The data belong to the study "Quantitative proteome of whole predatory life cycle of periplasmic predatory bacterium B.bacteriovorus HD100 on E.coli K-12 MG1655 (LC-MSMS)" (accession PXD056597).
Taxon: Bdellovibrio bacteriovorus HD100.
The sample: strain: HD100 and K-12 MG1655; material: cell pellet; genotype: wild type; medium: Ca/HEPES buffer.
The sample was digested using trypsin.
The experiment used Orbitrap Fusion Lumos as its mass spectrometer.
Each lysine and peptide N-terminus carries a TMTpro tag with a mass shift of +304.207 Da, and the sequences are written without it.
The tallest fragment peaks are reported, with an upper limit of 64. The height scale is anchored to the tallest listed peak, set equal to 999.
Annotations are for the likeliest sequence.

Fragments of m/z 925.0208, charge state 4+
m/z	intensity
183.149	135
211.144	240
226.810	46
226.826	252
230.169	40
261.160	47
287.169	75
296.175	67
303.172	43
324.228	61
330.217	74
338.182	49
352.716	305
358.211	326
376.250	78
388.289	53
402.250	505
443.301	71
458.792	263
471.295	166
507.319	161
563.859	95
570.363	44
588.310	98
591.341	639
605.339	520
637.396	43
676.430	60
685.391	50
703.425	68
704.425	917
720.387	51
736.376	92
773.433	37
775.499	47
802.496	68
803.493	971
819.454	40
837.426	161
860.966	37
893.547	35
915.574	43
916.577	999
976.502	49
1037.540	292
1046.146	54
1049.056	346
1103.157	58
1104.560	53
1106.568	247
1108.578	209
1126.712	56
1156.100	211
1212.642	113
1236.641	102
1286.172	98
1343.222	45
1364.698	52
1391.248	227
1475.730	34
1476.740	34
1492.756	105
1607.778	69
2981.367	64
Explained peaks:
338.182 → y2
605.339 → y5
303.172 → y5(2+)
736.376 → y6
837.426 → y7
1037.540 → y9
1108.578 → y10
1236.641 → y11
1364.698 → y12
1492.756 → y13
1607.778 → y14
1049.056 → y16(2+)
1106.568 → y17(2+)
1156.100 → y18(2+)
1212.642 → y19(2+)
1286.172 → y20(2+)
1391.248 → y22(2+)
376.250 → b1
591.341 → b3
704.425 → b4
803.493 → b5
916.577 → b6
1126.712 → b8
1103.157 → b15(2+)
588.310 → y5-17
1475.730 → y13-17
676.430 → a4
775.499 → a5
183.149 → int LP-28
211.144 → int LP
261.160 → int LF
324.228 → int LPL
358.211 → int PLF
471.295 → int LPLF
570.363 → int PLFLV
685.391 → int PLFLVD
720.387 → int DGKD
1476.740 → y13-17 13C
Possible identities:
  ASQLVLPLFLVDGKDQQQAISTMPGIYR (0.99)
PTMs: only the fixed ones; Precursor error: -0.8 ppm; Share of listed intensity explained: 75%; Source protein: Delta-aminolevulinic acid dehydratase (hemB, Q6MHU2); Protein positions: 39-66; Taxon: Bdellovibrio bacteriovorus; Neutral mass: 3696.054 Da; Residues the ladder does not order: S2-Q3, P7-L8, G13-K14, I20-S21, P24-I26, Y27-R28